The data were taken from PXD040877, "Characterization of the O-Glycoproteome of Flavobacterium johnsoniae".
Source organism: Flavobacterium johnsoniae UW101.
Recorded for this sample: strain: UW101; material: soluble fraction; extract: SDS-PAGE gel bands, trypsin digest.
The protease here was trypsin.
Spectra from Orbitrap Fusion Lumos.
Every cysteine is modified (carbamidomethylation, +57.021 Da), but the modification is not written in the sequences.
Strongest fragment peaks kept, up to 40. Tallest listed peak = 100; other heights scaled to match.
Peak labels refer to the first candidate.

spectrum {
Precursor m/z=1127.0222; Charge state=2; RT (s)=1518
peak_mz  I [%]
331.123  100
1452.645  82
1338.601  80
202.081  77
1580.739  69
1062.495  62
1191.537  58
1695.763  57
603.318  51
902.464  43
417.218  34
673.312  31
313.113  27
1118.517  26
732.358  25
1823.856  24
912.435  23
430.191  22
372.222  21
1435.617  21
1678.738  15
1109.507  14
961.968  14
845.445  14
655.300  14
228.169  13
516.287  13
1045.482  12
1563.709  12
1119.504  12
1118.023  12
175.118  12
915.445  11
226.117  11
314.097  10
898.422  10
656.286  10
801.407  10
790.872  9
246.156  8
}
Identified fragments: y1 at 175.118, y2 at 246.156, y4 at 417.218, y5 at 516.287, y6 at 603.318, y7 at 732.358, y8 at 845.445, y9 at 902.464, y10 at 1062.495, y11 at 1191.537, y12 at 1338.601, y13 at 1452.645, y14 at 1580.739, y14(2+) at 790.872, y15 at 1695.763, y16 at 1823.856, y16(2+) at 912.435, y17(2+) at 961.968, b2 at 202.081, b3 at 331.123, b4 at 430.191, b6 at 673.312, b7 at 801.407, b8 at 915.445, y13-17 at 1435.617, y14-17 at 1563.709, y15-17 at 1678.738, b3-18 at 313.113, b3-17 at 314.097, b6-18 at 655.300, b6-17 at 656.286, b8-17 at 898.422, b9-17 at 1045.482, parent-18(2+) at 1118.023, parent-17(2+) at 1118.517, int(VK) at 228.169, int(KDK) at 372.222
Rank 1: NSEVKDKNFECGIESVGNAR (prob. 99%)
Theoretical neutral mass: 2252.0492 Da
Error: -8.6 ppm
Protein's organism: Flavobacterium johnsoniae
Neutral mass: 2252.030 Da
Residues the ladder does not order: N1-S2, G17-N18